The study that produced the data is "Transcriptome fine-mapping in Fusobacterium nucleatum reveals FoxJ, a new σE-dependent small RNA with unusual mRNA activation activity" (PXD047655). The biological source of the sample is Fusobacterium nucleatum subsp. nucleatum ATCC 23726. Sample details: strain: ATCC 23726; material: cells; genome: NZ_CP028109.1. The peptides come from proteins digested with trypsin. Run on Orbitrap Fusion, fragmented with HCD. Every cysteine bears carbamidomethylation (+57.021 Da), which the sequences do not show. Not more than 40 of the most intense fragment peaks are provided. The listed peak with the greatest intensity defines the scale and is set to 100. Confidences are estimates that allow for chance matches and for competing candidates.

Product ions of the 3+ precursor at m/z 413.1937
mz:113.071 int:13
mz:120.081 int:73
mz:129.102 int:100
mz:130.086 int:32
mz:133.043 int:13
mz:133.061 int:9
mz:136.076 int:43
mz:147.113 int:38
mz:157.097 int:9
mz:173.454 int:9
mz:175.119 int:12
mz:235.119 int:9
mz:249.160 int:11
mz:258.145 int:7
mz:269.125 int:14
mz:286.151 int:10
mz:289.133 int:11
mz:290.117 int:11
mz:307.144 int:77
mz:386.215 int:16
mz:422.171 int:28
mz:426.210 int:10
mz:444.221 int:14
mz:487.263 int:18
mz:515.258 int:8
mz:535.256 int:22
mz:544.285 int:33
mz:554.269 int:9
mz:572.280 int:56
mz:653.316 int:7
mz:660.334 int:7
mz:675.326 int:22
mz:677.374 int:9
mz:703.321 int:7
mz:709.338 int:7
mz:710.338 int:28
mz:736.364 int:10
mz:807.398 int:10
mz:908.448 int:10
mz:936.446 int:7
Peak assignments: y1-18 at 129.102; y1-17 at 130.086; Imm-C(cam) at 133.043; y1 at 147.113; b2-17 at 269.125; b2 at 286.151; y2-18 at 289.133; y2-17 at 290.117; y2 at 307.144; int RTGA at 386.215; y3 at 422.171; b4-18 at 426.210; b4 at 444.221; a5 at 487.263; b5 at 515.258; y4 at 535.256; a6 at 544.285; b6-18 at 554.269; b6 at 572.280; a7 at 675.326; b7 at 703.321
Candidates, best first:
* ERTGAGMLDCK, probability 99%
PTMs: only the fixed ones | Monoisotopic mass: 1236.5591 Da | Error: +0.1 ppm | Matched intensity: 65% | Backbone bonds with an ion: 8 of 10 | Protein's organism: Fusobacterium nucleatum